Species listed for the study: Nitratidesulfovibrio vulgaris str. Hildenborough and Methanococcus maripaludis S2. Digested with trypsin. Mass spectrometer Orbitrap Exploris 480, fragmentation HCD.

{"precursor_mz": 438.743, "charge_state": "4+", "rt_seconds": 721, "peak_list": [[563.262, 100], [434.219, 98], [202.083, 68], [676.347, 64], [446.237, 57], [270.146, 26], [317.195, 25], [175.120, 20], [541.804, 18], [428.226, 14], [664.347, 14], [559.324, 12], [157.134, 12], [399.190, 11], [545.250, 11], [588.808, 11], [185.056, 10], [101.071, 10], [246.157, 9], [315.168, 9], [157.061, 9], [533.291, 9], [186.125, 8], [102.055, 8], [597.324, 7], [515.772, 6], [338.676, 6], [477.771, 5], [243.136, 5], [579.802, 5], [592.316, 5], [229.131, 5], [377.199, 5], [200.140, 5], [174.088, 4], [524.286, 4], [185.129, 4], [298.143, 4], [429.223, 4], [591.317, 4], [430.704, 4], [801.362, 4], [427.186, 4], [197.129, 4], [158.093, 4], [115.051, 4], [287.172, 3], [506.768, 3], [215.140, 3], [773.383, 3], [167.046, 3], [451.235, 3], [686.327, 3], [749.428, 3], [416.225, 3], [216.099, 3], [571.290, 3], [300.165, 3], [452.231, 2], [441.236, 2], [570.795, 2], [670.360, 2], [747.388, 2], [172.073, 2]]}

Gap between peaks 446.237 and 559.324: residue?
A difference of 113.087 is observed; it matches leucine or isoleucine (L/I), residue mass 113.084.

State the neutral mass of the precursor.
Take the m/z, subtract 1.00728, multiply what remains by 4, and you get 1750.943 Da.

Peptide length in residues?
16 residues.

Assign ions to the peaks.
175.12 (y1), 246.16 (y2), 317.20 (y3), 446.24 (y4), 559.32 (y5), 185.13 (b2), 451.24 (b4), 749.43 (b7), 533.29 (b10^2), 597.32 (b11^2), 158.09 (y1-NH3), 229.13 (y2-NH3), 300.17 (y3-NH3), 428.23 (y4-H2O), 670.36 (y6-NH3), 524.29 (b10-H2O^2), 588.81 (b11-NH3^2), 157.13 (a2), 452.23 (internal EHGK), 101.07 (imm Q), 102.06 (imm E)

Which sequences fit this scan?
AIEHGKLTSQQIEAAR
P(correct): 0.99